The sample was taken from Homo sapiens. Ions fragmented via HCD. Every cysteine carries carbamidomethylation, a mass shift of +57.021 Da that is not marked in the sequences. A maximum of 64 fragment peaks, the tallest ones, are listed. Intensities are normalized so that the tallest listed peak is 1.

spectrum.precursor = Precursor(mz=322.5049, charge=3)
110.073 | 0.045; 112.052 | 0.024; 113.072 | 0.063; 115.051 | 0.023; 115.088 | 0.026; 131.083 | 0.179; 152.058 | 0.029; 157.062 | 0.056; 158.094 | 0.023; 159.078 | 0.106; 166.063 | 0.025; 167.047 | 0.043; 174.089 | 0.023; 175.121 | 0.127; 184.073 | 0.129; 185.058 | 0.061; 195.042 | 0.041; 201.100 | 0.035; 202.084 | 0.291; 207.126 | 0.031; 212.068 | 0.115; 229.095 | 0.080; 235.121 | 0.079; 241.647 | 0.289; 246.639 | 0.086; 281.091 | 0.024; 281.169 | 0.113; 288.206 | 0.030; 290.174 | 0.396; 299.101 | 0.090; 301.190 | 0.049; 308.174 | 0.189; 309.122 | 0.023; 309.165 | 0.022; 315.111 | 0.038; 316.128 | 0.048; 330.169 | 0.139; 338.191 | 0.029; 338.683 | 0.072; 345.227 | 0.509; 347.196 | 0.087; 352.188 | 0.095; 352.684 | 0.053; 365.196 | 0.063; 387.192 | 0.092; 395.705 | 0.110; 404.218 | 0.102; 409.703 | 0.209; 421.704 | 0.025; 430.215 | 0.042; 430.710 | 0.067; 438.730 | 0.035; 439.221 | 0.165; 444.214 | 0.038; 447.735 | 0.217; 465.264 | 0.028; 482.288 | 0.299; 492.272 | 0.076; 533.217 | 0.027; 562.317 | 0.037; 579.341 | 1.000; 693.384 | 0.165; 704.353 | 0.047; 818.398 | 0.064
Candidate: ASNNPHGLR - 99%
Mods: none
Chemical formula: C39H64N16O13
Calculated monoisotopic mass: 964.4839 Da
Precursor mass error: +9.3 ppm
Share of listed intensity explained: 72%
Bond coverage: 8 of 8
Organism: Homo sapiens
Labelled peaks: 110.073 imm H, 131.083 a2, 158.094 y1-NH3, 159.078 b2, 174.089 int SN-CO, 175.121 y1, 184.073 int SN-H2O, 201.100 int NN-CO, 202.084 int SN, 207.126 int PH-CO, 229.095 int NN, 235.121 int PH, 241.647 y4²⁺, 288.206 y2, 290.174 y5²⁺, 308.174 int HGL, 316.128 int SNN, 338.683 y6-NH3²⁺, 345.227 y3, 347.196 y6²⁺, 387.192 b8-H2O²⁺, 395.705 y7-NH3²⁺, 404.218 y7²⁺, 438.730 y8-H2O²⁺, 439.221 y8-NH3²⁺, 447.735 y8²⁺, 465.264 y4-NH3, 482.288 y4, 562.317 y5-NH3, 579.341 y5, 693.384 y6